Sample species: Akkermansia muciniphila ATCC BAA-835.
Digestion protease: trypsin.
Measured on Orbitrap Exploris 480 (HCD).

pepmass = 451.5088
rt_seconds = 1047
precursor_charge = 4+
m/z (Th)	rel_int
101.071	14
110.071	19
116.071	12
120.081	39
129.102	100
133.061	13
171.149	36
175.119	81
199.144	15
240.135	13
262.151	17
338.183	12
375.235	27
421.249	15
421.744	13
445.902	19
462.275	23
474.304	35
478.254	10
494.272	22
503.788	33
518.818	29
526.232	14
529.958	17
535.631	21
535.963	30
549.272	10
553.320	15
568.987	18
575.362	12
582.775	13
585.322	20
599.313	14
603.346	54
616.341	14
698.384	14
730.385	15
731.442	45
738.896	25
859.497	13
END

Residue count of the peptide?
It contains 15 residues.

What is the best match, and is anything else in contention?
VVKENQVFQKEVISR (confidence 99%)

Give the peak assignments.
101.071 is imm(Q), 120.081 is imm(F), 171.149 is a2, 175.119 is y1, 199.144 is b2, 262.151 is y2, 375.235 is y3, 421.249 is y7-H2O++, 421.744 is y7-NH3++, 474.304 is y4, 503.788 is y8++, 535.631 is y13+++, 535.963 is y13+++ 13C, 553.320 is y9++, 603.346 is y5, 698.384 is b6, 730.385 is y12-NH3++, 731.442 is y6, 738.896 is y12++, 859.497 is y7

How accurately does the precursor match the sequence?
The theoretical m/z is 451.5085, which gives an error of +0.6 ppm.

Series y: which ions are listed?
y1, y2, y3, y4, y5, y6, y7, y8, y9, y12 and y13.